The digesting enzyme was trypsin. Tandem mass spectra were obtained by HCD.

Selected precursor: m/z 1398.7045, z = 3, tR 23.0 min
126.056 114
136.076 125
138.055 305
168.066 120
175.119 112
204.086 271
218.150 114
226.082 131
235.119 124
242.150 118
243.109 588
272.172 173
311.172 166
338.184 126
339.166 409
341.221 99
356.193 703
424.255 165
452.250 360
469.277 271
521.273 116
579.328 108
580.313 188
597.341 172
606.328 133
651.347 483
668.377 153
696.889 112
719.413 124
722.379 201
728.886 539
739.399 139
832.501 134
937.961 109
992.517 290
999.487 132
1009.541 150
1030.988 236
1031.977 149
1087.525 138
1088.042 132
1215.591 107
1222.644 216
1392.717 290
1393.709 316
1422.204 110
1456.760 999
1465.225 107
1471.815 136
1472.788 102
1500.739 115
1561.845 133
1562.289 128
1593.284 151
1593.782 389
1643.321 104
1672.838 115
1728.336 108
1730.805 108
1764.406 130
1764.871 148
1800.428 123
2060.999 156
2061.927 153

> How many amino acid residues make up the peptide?
39 residues in total.

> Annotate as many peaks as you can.
- 218.150: y2 +AK
- 606.328: y5 +M[Oxidation]QL
- 719.413: y6 +L
- 832.501: y7 +I
- 1222.644: y10 +FQD
- 1456.760: y12 +PH
- 728.886: y12^2+
- 1672.838: y14 +TD
- 937.961: y16^2+ +SD
- 1030.988: y18^2+ +GE
- 1087.525: y19^2+ +I
- 1215.591: y21^2+ +QQ
- 1465.225: y26^2+
- 1500.739: y27^2+ +A
- 1593.284: y29^2+ +GQ
- 1728.336: y32^2+ +GNV
- 243.109: b2 +QN
- 356.193: b3 +L
- 469.277: b4 +L
- 597.341: b5 +Q
- 668.377: b6 +A
- 739.399: b7 +A
- 1009.541: b10 +GNV
- 696.889: y12-64^2+
- 226.082: b2-17
- 338.184: b3-18
- 339.166: b3-17
- 452.250: b4-17
- 579.328: b5-18
- 580.313: b5-17
- 651.347: b6-17
- 722.379: b7-17
- 992.517: b10-17
- 1392.717: parent-18^3+
- 235.119: internal PH
- 242.150: internal LQ
- 341.221: internal NLL
- 1593.782: y29^2+ 13C

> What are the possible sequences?
- QNLLQAAGNVGQASGELLQQIGESDTDPHFQDILM[Oxidation]QLAK (0.99)

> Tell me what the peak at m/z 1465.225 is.
m/z 1465.225 is labelled y26^2+, which refers to the last 26 residues (SGELLQQIGESDTDPHFQDILMQLAK), charge 2+.

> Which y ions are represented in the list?
y2, y5, y6, y7, y10, y12, y14, y16, y18, y19, y21, y26, y27, y29 and y32.